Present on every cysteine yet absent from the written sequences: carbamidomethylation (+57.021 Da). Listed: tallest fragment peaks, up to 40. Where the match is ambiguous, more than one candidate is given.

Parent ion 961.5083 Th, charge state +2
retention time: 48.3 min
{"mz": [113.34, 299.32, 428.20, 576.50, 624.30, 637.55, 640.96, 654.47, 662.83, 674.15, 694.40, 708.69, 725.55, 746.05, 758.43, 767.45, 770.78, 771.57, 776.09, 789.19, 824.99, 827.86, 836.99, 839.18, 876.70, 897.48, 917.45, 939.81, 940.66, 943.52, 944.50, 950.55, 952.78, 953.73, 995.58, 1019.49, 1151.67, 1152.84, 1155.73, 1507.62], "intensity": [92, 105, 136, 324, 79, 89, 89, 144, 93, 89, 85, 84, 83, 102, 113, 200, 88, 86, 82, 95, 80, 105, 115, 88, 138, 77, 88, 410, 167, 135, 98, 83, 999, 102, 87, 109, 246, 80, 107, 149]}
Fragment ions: 428.20 (y3 +RPR), 654.47 (y5 +PE), 767.45 (y6 +L), 1151.67 (y10), 576.50 (y10²⁺), 662.83 (y12²⁺ +GD), 876.70 (y17²⁺), 299.32 (b3 +VAQ), 1155.73 (b13), 950.55 (y8-NH3), 725.55 (y14-H2O²⁺), 952.78 (p-H2O²⁺), 1152.84 (y10 iso1)
Peptide: VAQVGGSGDALAELPERPR, 0.90
Modifications: none
Chemical formula: C81H136N26O28
Explained intensity: 48%
Bonds covered: 7 of 18
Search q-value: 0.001
Source protein: Ribonuclease E (rne, A0AAX3WBP7)
Organism: Methylorubrum extorquens
Precursor neutral mass: 1921.002 Da

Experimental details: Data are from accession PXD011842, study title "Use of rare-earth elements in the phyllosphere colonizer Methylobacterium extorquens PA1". Sample origin: Methylorubrum extorquens PA1. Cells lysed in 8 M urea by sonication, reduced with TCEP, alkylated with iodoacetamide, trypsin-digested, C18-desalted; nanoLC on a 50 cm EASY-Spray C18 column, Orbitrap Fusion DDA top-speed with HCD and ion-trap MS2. Recorded for this sample: strain: PA1; material: bacterial cells. The protease here was trypsin. Spectra from Orbitrap Fusion, fragmentation method HCD. Fragments were measured at unit resolution, so match them within 0.5 m/z.